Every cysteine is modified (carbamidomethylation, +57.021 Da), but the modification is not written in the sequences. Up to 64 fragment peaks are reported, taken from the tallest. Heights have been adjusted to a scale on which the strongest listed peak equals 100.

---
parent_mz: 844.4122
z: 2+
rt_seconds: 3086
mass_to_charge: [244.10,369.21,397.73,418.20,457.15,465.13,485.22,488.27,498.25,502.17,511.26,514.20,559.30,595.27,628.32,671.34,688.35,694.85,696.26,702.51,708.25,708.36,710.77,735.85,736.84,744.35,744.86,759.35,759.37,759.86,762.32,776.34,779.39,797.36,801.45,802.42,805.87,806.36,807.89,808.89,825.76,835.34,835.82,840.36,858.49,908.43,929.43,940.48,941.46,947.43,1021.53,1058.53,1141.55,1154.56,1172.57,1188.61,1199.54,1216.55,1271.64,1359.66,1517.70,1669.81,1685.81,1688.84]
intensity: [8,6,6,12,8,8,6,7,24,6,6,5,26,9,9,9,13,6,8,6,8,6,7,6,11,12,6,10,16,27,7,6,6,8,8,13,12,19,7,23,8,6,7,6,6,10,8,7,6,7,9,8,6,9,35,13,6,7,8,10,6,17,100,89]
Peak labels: {"y5": 559.30, "y6": 688.35, "y9": 1058.53, "y10": 1172.57, "y11": 1271.64, "y13^2+": 744.35, "b7": 759.35, "b11": 1216.55, "y10-H2O": 1154.56, "y12-NH3^2+": 671.34, "y13-NH3^2+": 735.85, "b5-H2O": 498.25, "b11-NH3": 1199.54}
Possible sequences:
1. SIESVNEQLESPDLK - fairly high
Elemental formula: C71H118N18O29; Calculated mass: 1686.8312 Da; Matched intensity: 22%; Backbone bonds with an ion: 8 of 14; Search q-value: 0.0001; Residues the ladder does not order: S1-I2, E3-S4, Q8-L9, P12-K15

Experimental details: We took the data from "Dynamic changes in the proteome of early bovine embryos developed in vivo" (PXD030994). The biological material was derived from Bos taurus. Sample conditions: strain: Holstein (donor dams); material: pooled embryos; setting: developed in vivo; time: blastocyst. The sample was digested using trypsin. The data come from timsTOF Pro.